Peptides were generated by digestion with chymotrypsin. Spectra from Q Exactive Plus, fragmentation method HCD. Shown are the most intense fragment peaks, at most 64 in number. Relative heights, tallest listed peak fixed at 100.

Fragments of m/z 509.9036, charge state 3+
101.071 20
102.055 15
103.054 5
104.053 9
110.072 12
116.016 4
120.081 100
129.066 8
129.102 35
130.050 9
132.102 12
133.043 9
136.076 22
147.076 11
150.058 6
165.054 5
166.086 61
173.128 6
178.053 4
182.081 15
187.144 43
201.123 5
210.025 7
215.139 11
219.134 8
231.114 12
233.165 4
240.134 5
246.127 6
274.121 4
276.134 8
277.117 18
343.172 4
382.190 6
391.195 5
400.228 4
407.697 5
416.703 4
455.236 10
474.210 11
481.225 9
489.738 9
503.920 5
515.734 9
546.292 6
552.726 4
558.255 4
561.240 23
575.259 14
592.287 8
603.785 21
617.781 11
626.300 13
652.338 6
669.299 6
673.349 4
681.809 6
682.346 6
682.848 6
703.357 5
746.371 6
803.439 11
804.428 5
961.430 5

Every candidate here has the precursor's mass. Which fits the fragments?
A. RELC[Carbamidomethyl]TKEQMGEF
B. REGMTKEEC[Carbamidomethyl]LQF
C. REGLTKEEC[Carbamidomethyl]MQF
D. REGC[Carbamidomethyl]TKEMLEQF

B.

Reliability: 99%
Annotation: [(166.086, "y1"), (343.172, "b3"), (474.210, "b4"), (575.259, "b5"), (703.357, "b6"), (416.703, "b7^2"), (961.430, "b8"), (481.225, "b8^2"), (561.240, "b9^2"), (617.781, "b10^2"), (681.809, "b11^2"), (276.134, "y2-H2O"), (277.117, "y2-NH3"), (407.697, "b7-H2O^2"), (552.726, "b9-NH3^2"), (101.071, "Imm-Q"), (102.055, "Imm-E"), (104.053, "Imm-M"), (120.081, "Imm-F"), (133.043, "Imm-C(cam)")]